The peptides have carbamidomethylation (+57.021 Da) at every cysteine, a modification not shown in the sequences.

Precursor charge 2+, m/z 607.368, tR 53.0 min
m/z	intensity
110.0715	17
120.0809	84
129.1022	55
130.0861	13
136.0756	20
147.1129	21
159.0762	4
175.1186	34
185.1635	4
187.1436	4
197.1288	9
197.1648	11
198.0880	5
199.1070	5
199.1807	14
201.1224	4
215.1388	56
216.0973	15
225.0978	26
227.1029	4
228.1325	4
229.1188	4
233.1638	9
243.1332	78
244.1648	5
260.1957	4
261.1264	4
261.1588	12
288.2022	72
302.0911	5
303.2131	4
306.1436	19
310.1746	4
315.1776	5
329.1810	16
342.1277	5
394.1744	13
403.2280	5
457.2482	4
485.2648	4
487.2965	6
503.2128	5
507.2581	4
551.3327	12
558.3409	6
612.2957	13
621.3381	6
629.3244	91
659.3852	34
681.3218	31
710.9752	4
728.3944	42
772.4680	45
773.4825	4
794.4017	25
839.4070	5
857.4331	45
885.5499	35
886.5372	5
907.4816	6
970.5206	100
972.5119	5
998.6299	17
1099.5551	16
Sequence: NTLLITALQAR (0.99)
Chemical formula: C53H96N16O16; Matched intensity: 17%; Backbone bonds with an ion: 7 of 10; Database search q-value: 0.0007; From protein: Dolichyl-diphosphooligosaccharide--protein glycosyltransferase 48 kDa subunit (552051, A0A7M7IM62); Organism: Apis mellifera
Annotated peaks:
ion	m/z
y7	772.47
y8	885.55
y1	175.12
y6	659.39
y9	998.63
b3	329.18
b2	216.10
y4	487.30
y5	558.34
b2-H2O	198.09
Probably co-isolated: IEIEVPEDLR, charge 2, m/z 606.83; its peaks: b2 243.13, y2 288.20, y3 403.23, y5 629.32, y6 728.39, y7 857.43, y8 970.52, y9 1099.56

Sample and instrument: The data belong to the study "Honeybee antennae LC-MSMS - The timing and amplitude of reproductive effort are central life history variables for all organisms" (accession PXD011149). The sample comes from Apis mellifera. The protease used was trypsin. The mass spectrometer used for acquisition was Q Exactive.